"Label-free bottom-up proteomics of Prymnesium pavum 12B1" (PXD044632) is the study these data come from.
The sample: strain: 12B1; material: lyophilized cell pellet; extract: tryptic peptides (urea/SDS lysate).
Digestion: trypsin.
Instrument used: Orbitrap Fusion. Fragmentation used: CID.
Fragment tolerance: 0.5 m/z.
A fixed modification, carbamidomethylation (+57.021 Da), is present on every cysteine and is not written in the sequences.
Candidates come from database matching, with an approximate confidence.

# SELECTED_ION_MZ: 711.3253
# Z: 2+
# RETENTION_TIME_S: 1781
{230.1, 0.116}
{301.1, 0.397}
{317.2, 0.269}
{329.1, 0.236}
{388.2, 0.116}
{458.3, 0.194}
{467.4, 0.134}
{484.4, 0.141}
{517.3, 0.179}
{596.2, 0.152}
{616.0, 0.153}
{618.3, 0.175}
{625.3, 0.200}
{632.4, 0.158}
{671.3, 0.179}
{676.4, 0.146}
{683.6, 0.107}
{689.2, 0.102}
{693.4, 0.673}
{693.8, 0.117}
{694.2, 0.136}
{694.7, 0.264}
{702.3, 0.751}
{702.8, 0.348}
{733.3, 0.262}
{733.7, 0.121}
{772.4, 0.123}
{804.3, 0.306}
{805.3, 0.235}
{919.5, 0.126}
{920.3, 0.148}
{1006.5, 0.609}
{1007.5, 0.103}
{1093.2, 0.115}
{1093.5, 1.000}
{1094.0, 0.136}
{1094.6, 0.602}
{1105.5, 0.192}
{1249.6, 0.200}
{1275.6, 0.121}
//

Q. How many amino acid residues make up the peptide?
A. It contains 15 residues.

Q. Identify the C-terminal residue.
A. The residue is arginine (R).

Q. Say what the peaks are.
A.
- 317.2: y3
- 388.2: y4
- 517.3: y5
- 632.4: y6
- 733.3: y7
- 804.3: y8
- 919.5: y9
- 1006.5: y10
- 1093.5: y11
- 1249.6: y13
- 625.3: y13++
- 230.1: b3
- 329.1: b4
- 618.3: b7
- 689.2: b8
- 1105.5: b12
- 671.3: b8-H2O
- 772.4: b9-H2O
- 301.1: a4
- 702.3: parent-H2O++
- 1007.5: y10 13C

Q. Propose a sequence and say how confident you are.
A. TAGVSSDATDEAAAR
Est. probability: 99%

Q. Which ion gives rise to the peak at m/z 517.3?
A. m/z 517.3 is labelled y5, which refers to the last 5 residues (EAAAR), charge 1+.